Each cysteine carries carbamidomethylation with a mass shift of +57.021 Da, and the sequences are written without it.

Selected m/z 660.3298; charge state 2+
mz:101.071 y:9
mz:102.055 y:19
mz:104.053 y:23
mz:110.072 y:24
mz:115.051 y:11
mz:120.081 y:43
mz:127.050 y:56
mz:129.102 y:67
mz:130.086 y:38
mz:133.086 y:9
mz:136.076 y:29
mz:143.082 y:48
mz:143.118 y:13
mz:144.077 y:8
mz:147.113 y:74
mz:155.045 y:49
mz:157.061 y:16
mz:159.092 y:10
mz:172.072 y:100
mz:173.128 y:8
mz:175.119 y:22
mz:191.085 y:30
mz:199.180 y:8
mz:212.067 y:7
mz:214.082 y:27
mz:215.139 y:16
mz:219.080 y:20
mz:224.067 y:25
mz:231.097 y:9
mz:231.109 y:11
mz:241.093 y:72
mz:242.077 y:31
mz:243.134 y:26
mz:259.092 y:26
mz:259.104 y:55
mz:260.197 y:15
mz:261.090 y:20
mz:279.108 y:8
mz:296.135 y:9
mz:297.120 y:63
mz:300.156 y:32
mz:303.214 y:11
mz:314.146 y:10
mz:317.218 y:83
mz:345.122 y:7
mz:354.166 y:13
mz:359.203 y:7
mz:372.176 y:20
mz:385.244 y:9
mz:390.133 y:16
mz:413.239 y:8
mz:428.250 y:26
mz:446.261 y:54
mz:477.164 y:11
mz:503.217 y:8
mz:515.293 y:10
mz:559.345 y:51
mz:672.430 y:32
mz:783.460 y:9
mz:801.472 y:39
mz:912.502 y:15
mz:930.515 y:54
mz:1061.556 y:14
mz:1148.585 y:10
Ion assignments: 147.11 is y1 +K, 260.20 is y2 +L, 317.22 is y3 +G, 446.26 is y4 +E, 559.35 is y5 +L, 672.43 is y6 +I, 801.47 is y7 +E, 930.52 is y8 +E, 1061.56 is y9 +M, 1148.59 is y10 +S, 172.07 is b2 +GN, 259.10 is b3 +S, 129.10 is y1-18, 130.09 is y1-17, 428.25 is y4-18, 783.46 is y7-18, 912.50 is y8-18, 155.05 is b2-17, 241.09 is b3-18, 242.08 is b3-17, 144.08 is a2, 231.11 is a3, 191.09 is SM-28 internal, 215.14 is EI-28 internal, 219.08 is SM internal, 231.10 is EE-28 internal, 243.13 is EI internal, 259.09 is EE internal, 261.09 is ME internal, 300.16 is LEG internal, 354.17 is EEI-18 internal, 372.18 is EEI internal, 390.13 is MEE internal, 413.24 is ILEG internal, 477.16 is SMEE internal, 503.22 is MEEI internal, 102.06 is immonium E, 104.05 is immonium M
Best candidate: GNSMEEILEGLK
Est. probability: 99%
Elemental formula: C55H94N14O21S
Mass error: +0.9 ppm
Explained intensity: 71%
Cleavages seen: 10 of 11
Observed mass: 1318.645 Da
Order not fixed by the main ion series: G1-N2

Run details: This sample is of Rattus norvegicus origin. Experimental condition: method: nanoLC-MS/MS, data-dependent acquisition, label-free. Cleavage enzyme: trypsin.